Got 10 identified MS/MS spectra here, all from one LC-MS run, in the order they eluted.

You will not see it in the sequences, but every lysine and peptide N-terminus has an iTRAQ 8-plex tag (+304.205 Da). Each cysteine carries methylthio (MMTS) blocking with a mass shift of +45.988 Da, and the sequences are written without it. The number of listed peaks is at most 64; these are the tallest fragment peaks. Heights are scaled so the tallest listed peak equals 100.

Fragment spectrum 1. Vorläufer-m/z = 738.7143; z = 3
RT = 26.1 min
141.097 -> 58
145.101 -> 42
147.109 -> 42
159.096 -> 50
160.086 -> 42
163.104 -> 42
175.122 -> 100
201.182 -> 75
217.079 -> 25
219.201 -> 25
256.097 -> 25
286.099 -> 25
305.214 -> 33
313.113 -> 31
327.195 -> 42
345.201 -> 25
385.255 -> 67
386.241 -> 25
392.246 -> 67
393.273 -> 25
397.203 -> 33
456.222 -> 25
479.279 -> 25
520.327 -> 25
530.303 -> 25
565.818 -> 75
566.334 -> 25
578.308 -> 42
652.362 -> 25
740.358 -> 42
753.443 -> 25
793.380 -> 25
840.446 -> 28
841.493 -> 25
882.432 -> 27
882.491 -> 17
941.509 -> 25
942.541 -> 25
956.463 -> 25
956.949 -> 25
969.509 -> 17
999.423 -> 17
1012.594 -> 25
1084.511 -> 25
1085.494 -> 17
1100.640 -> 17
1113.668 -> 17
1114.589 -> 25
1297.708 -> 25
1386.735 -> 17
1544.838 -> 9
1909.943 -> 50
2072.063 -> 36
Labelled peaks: 175.122 [y(1)], 565.818 [y(10)²⁺], 385.255 [y(3)], 392.246 [b(1)], 305.214 [tag ion], 882.432 [b(7)], 479.279 [b(2)], 753.443 [y(6)-NH3], 941.509 [y(8)-NH3], 1084.511 [b(9)]
Proposed sequence: SSSSSAASDTATSTQRPLR
Estimated confidence: very likely, 90%
Other possibilities: -
Mods: only the fixed ones; Molecular formula: C81[13C]7H152N29[15N]O36; Bond coverage: 6 of 18; Taxon: Homo sapiens; Measured neutral mass: 2213.121 Da

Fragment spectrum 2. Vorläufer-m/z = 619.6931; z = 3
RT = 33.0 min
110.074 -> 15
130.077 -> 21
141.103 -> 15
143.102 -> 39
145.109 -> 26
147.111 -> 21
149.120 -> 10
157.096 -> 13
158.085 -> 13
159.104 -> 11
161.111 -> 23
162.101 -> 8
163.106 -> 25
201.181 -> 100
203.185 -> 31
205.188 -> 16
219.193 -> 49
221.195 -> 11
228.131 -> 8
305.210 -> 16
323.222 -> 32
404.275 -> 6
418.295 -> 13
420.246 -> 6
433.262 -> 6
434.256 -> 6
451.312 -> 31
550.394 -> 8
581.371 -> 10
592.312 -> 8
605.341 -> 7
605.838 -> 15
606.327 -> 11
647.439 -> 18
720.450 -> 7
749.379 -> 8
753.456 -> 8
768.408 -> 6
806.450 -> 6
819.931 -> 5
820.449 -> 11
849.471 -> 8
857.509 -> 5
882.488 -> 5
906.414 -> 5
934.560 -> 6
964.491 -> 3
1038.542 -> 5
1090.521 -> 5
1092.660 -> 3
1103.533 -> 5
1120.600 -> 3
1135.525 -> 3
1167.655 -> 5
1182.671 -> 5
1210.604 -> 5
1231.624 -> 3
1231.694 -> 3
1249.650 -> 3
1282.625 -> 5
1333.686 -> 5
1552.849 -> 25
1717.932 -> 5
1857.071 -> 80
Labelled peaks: 1857.071 [prec], 451.312 [y(1)], 647.439 [y(3)], 305.210 [tag ion], 418.295 [b(1)], 581.371 [b(2)], 550.394 [y(2)], 849.471 [b(4)-NH3], 1120.600 [y(7)]
Proposed sequence: LYRETNEPVK
Estimated confidence: very likely, 90%
Other possibilities: -
Mods: only the fixed ones; Molecular formula: C69[13C]14H137N21[15N]2O24; Bond coverage: 6 of 9; Taxon: Homo sapiens; Measured neutral mass: 1856.057 Da

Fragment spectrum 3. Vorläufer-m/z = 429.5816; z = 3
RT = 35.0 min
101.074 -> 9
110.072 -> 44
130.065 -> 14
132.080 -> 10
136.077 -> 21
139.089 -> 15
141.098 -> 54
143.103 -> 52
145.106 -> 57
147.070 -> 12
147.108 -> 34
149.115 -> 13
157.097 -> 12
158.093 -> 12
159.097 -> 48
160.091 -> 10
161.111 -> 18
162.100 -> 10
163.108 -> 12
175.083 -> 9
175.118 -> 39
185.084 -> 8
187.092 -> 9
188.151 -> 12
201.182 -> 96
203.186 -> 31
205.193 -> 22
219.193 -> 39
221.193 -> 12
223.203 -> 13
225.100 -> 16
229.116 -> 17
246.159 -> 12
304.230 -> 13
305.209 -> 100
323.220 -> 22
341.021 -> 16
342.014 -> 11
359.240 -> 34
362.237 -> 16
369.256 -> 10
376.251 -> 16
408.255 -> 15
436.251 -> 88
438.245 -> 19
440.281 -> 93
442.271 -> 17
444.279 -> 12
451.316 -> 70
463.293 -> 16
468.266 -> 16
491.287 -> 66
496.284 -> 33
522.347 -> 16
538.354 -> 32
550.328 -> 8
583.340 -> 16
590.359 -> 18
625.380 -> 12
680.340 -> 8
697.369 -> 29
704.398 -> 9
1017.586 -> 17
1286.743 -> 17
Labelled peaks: 491.287 [b(1)], 110.072 [imm. H], 175.118 [y(1)], 359.240 [y(3)], 697.369 [y(6)], 590.359 [b(2)], 583.340 [y(5)], 463.293 [a(1)], 246.159 [y(2)], 158.093 [y(1)-NH3], 704.398 [b(3)], 680.340 [y(6)-NH3]
Proposed sequence: WVNSHLAR
Estimated confidence: near certain, 99%
Other possibilities: -
Mods: only the fixed ones; Molecular formula: C51[13C]7H91N18[15N]O14; Bond coverage: 6 of 7; Measured neutral mass: 1285.723 Da

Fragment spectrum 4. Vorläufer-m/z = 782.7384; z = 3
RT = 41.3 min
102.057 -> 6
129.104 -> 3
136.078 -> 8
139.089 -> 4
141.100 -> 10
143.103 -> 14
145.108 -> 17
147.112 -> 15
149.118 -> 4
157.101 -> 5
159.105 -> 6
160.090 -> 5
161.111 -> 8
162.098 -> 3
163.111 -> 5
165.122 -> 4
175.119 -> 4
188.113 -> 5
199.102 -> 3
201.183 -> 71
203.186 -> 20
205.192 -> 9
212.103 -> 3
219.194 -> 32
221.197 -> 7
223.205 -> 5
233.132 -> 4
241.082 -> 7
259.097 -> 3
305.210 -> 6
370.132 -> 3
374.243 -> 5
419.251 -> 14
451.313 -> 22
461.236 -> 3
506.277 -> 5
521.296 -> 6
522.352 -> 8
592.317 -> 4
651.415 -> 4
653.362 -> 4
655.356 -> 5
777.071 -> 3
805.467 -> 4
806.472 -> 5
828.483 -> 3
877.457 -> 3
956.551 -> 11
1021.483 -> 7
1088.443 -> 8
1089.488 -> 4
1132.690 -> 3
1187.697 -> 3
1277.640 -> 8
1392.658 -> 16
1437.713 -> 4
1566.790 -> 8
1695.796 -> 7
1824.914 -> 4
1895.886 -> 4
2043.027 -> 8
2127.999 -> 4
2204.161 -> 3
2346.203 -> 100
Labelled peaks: 451.313 [y(1)], 419.251 [b(1)], 522.352 [y(2)], 1695.796 [b(11)], 1021.483 [y(6)-NH3], 305.210 [tag ion], 506.277 [b(2)], 1437.713 [b(9)], 653.362 [b(3)], 1895.886 [b(13)], 777.071 [prec-NH3³⁺], 461.236 [b(5)-NH3²⁺]
Proposed sequence: NSFREQLEEEEEAK
Estimated confidence: very likely, 90%
Other possibilities: -
Mods: only the fixed ones; Molecular formula: C86[13C]14H160N26[15N]2O36; Bond coverage: 7 of 13; Taxon: Homo sapiens; Measured neutral mass: 2345.193 Da

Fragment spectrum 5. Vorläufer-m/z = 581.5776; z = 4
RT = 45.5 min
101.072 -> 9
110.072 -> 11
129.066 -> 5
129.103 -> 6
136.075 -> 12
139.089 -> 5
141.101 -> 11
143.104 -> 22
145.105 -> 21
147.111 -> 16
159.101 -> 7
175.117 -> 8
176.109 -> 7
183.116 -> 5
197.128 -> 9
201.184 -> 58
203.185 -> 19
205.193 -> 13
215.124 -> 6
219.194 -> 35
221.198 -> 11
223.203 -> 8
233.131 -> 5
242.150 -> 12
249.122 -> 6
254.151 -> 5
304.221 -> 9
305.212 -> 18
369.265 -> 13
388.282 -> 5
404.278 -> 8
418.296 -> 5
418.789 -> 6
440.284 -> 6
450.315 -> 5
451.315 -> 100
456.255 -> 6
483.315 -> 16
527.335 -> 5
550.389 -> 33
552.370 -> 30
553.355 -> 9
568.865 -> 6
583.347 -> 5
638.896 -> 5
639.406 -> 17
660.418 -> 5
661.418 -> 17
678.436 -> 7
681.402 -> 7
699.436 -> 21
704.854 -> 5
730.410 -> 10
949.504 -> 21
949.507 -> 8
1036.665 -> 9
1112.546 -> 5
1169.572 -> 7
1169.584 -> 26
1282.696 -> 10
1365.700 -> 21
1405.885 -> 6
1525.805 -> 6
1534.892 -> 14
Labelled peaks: 451.315 [y(1)], 552.370 [y(2)], 1169.584 [b(8)], 699.436 [y(3)], 1365.700 [b(10)-H2O], 949.504 [b(6)], 305.212 [tag ion], 136.075 [imm. Y], 242.150 [int. AAV], 1525.805 [b(12)], 1112.546 [b(7)]
Proposed sequence: RANSTDYGLTAAVFTK
Estimated confidence: very likely, 90%
Other possibilities: -
Mods: only the fixed ones; Molecular formula: C89[13C]14H167N27[15N]2O31; Bond coverage: 7 of 15; Taxon: Homo sapiens; Measured neutral mass: 2322.281 Da

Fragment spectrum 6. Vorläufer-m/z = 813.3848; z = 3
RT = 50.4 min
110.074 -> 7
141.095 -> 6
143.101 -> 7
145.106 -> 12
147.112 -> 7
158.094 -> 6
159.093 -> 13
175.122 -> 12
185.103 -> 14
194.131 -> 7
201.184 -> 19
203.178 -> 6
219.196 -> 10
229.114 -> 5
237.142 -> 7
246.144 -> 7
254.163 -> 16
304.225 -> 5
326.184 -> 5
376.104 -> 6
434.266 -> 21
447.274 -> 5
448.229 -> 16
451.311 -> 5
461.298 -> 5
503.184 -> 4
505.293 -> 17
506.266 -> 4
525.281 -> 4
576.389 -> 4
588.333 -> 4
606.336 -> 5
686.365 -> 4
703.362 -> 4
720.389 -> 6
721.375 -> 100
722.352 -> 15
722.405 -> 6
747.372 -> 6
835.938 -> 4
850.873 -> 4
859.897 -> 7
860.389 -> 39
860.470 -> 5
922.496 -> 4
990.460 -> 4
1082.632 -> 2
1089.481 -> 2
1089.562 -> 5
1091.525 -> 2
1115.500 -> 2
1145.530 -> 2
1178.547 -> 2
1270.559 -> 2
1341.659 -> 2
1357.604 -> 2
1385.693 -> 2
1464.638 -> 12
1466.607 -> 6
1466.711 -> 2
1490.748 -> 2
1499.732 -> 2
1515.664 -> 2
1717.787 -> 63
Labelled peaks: 721.375 [b(4)], 1717.787 [y(14)], 505.293 [b(2)], 448.229 [y(3)], 254.163 [int. PR], 159.093 [imm. W], 175.122 [y(1)], 1464.638 [y(12)], 158.094 [y(1)-NH3], 747.372 [y(6)], 606.336 [b(3)], 588.333 [b(3)-H2O], 703.362 [b(4)-H2O], 850.873 [y(14)-NH3²⁺], 990.460 [y(8)]
Proposed sequence: EATDPRPCEVENAVESWR
Estimated confidence: very likely, 90%
Other possibilities: -
Mods: only the fixed ones; Molecular formula: C95[13C]7H160N29[15N]O35S2; Bond coverage: 8 of 17; Taxon: Homo sapiens; Measured neutral mass: 2437.133 Da

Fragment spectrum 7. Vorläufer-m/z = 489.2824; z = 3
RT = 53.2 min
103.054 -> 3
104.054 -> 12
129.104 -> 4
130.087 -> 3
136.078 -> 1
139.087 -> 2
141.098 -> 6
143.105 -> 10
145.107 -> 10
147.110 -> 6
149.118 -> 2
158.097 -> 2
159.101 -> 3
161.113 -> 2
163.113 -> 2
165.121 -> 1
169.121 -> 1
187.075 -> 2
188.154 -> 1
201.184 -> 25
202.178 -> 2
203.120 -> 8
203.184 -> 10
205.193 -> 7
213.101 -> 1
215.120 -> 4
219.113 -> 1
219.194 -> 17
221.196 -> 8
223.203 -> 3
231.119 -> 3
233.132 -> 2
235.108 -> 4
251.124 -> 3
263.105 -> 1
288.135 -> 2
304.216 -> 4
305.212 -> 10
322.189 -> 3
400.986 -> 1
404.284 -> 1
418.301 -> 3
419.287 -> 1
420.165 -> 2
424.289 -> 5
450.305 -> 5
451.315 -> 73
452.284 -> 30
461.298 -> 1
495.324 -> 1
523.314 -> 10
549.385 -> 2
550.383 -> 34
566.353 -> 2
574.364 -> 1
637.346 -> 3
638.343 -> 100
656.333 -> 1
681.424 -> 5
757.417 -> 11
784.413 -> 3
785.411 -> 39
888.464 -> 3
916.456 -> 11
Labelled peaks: 638.343 [b(3)], 451.315 [y(1)], 785.411 [b(4)], 550.383 [y(2)], 452.284 [b(1)], 104.054 [imm. M], 757.417 [a(4)], 916.456 [b(5)], 523.314 [b(2)], 305.212 [tag ion], 681.424 [y(3)], 424.289 [a(1)], 495.324 [a(2)]
Proposed sequence: FADFMVK
Estimated confidence: near certain, 99%
Other possibilities: -
Mods: only the fixed ones; Molecular formula: C55[13C]14H108N14[15N]2O16S; Bond coverage: 6 of 6; Taxon: Homo sapiens; Measured neutral mass: 1464.825 Da

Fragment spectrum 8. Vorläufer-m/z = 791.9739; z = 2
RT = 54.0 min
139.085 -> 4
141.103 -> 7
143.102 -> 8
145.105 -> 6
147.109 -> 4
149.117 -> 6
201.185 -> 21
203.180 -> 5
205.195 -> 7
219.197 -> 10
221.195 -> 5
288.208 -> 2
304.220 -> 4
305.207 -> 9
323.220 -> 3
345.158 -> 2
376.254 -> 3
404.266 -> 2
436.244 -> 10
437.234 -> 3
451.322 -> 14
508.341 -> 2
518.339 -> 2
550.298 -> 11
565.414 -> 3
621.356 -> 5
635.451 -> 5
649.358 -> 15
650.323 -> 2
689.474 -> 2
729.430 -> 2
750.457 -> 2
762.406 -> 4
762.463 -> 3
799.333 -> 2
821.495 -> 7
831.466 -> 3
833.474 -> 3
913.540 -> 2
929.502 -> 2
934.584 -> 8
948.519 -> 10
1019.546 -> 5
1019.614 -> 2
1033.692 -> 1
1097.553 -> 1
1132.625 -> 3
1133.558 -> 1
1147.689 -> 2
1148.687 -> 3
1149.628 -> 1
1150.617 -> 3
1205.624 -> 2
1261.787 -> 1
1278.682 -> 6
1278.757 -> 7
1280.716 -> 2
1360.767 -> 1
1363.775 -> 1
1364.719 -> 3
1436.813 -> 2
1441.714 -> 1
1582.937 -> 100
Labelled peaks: 1582.937 [prec], 649.358 [b(3)], 451.322 [y(1)], 550.298 [b(2)], 948.519 [b(6)], 934.584 [y(6)], 821.495 [y(5)], 1019.546 [b(7)], 635.451 [y(3)], 1132.625 [b(8)], 762.463 [b(4)], 833.474 [b(5)], 750.457 [y(4)], 1147.689 [y(8)]
Proposed sequence: MNVLADALK
Estimated confidence: near certain, 99%
Other possibilities: -
Mods: only the fixed ones; Molecular formula: C56[13C]14H123N17[15N]2O19S; Bond coverage: 8 of 8; Taxon: Homo sapiens; Measured neutral mass: 1581.933 Da

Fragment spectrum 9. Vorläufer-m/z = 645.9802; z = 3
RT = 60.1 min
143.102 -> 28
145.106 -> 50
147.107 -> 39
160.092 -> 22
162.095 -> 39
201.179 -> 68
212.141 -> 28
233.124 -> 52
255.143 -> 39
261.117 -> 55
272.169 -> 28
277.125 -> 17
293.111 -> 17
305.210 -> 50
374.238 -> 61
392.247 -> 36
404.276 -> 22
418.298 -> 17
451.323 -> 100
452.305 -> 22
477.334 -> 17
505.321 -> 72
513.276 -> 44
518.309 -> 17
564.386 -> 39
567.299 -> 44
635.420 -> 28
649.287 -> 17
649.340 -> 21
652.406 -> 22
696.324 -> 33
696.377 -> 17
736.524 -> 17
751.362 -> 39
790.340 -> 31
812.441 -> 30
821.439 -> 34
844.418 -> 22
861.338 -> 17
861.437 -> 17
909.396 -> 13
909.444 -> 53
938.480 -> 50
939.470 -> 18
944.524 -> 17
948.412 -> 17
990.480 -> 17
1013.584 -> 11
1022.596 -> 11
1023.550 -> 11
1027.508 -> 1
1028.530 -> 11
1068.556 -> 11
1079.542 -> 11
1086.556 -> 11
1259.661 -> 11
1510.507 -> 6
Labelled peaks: 505.321 [b(2)], 909.444 [y(7)], 255.143 [y(2)-NH3], 392.247 [b(1)], 272.169 [y(2)], 649.340 [y(5)], 477.334 [a(2)], 1027.508 [b(6)]
Proposed sequence: SLPCFEPYEFTPR
Estimated confidence: very likely, 90%
Other possibilities: -
Mods: only the fixed ones; Molecular formula: C82[13C]7H130N19[15N]O24S2; Bond coverage: 5 of 12; Taxon: Homo sapiens; Measured neutral mass: 1934.919 Da

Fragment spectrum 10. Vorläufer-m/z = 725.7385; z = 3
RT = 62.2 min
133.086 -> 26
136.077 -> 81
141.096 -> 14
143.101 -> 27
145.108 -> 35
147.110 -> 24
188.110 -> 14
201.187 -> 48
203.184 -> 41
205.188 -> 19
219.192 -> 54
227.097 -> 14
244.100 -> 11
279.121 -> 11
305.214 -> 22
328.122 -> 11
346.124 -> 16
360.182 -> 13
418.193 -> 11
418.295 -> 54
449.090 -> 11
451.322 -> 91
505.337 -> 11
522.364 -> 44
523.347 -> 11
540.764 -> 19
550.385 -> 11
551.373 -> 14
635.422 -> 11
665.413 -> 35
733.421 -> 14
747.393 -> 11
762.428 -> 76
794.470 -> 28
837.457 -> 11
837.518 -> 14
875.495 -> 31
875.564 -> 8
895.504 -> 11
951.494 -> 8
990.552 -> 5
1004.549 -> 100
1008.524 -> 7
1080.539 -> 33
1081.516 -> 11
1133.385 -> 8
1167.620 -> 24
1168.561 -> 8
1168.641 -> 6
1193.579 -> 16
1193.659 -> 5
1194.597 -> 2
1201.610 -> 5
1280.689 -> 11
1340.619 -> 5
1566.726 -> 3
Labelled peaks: 1004.549 [b(6)], 451.322 [y(1)], 136.077 [imm. Y], 762.428 [b(4)], 418.295 [b(1)], 665.413 [y(3)], 794.470 [y(4)], 1167.620 [b(7)], 305.214 [tag ion], 346.124 [int. TED], 1280.689 [b(8)], 895.504 [y(5)], 505.337 [b(2)], 550.385 [y(2)]
Proposed sequence: LSQELEYLTEDVK
Estimated confidence: near certain, 99%
Other possibilities: -
Mods: only the fixed ones; Molecular formula: C83[13C]14H159N21[15N]2O32; Bond coverage: 10 of 12; Taxon: Homo sapiens; Measured neutral mass: 2174.194 Da

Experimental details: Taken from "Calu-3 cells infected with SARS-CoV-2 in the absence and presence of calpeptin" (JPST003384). Derived from Homo sapiens. Recorded for this sample: strain: Calu-3; material: cells. The digesting enzyme was trypsin. Instrument for these spectra: TripleTOF 5600.